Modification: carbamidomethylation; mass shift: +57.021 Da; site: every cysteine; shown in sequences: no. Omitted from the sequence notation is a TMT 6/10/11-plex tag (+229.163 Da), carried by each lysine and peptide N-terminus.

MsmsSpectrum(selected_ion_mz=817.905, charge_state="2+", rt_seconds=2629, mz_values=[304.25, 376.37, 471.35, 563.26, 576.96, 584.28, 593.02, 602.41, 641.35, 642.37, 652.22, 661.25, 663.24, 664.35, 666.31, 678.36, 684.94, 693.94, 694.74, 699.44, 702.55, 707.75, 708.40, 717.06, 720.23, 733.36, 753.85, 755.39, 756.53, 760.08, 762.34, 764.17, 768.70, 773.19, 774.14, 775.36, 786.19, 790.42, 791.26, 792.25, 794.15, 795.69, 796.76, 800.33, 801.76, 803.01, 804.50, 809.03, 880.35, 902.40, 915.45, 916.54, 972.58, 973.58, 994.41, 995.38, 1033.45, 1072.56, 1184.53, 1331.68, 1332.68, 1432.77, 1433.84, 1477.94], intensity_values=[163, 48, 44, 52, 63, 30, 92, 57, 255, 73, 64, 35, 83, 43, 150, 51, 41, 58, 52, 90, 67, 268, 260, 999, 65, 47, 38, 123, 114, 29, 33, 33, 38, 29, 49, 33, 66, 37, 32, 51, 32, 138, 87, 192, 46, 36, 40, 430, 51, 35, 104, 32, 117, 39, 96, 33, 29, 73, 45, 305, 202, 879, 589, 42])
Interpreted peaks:
304.25: y3
471.35: b2
641.35: b4
642.37: b4+i
663.24: y6
664.35: y6+i
720.23: y7
755.39: b5
809.03: precursor-18^2
880.35: y8
915.45: b6
916.54: b6+i
972.58: b7
973.58: b7+i
994.41: y9
995.38: y9+i
1184.53: b9
1331.68: b10
1332.68: b10+i
1432.77: b11
1433.84: b11+i
Call: LQGINCGPDFTPS (99%)
Chemical formula: C68[13C]4H112N17[15N]O23S | Calculated monoisotopic mass: 1633.7973 Da | Share of listed intensity explained: 49% | Bond coverage: 8 of 12 | From protein: Eukaryotic translation initiation factor 4 gamma 1 (EIF4G1, Q04637) | Location: 657-669 | Order not fixed by the main ion series: L1-Q2, G3-I4, P8-D9, P12-S13

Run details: Organism of origin: Homo sapiens. Recorded for this sample: material: cells (streptavidin-enriched proximity-labeled proteins); genotype: doxycycline-inducible AT1R-APEX overexpression; extract: biotin-streptavidin enrichment; method: TMT multiplexed labeling, Orbitrap. The sample was digested using trypsin. The fragmentation method was CID. Fragments were measured at unit resolution, so match them within 0.5 m/z.